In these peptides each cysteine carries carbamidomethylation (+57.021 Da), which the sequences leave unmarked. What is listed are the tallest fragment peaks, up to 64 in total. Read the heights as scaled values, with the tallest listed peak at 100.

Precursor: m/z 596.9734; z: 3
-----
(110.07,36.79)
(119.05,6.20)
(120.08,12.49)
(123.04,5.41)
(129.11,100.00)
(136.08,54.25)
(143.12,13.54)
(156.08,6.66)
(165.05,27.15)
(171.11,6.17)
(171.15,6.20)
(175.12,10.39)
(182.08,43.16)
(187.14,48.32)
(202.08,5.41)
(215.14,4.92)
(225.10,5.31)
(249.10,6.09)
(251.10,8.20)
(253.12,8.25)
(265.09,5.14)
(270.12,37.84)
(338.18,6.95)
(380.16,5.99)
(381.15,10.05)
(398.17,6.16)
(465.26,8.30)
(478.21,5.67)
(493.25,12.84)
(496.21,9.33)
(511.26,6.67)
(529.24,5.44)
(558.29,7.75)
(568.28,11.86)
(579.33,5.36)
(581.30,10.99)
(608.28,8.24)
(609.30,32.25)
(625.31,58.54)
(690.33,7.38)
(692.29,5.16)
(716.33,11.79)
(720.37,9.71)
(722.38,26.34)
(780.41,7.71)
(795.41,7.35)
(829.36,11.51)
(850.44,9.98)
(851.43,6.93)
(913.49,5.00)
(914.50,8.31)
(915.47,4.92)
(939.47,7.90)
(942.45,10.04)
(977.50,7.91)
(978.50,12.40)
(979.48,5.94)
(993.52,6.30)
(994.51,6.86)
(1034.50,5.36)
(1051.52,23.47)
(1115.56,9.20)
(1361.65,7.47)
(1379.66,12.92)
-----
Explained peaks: y6 (625.31) | y2 (270.12) | Imm-H (110.07) | b6 (609.30) | b7 (722.38) | b11 (1051.52) | y4-H2O (493.25) | y5 (568.28) | a6 (581.30) | y3-NH3 (381.15) | b8 (850.44) | b5 (496.21) | y6-NH3 (608.28) | y10 (939.47) | y8 (795.41) | SHL internal (338.18) | y4 (511.26) | y3 (398.17) | y3-H2O (380.16) | b5-H2O (478.21) | SGG internal (202.08) | b11-NH3 (1034.50)
Suggested sequence: DGVSHLIQSGGLGGLQHN
Assignment confidence: firm
Modifications: none
Elemental formula: C75H121N25O26
Theoretical neutral mass: 1787.8915 Da
Intensity explained: 38%
Cleavages seen: 11 of 17
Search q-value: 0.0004
Organism: Homo sapiens
Precursor neutral mass: 1787.898 Da
Termini: one end was not made by the enzyme
Order taken from the database: D1-H5, S9-G10, H17-N18

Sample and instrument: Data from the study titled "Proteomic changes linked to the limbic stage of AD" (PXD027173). Sample organism: Homo sapiens. Sample details: material: brain tissue, entorhinal cortex; clinical group: Alzheimer's disease (Braak stage III-IV); extract: NAS-d3 chemical acetylation, unenriched peptides (global proteome and acetylome). Proteins were digested with trypsin. Acquisition details: instrument Q Exactive HF, fragmentation HCD.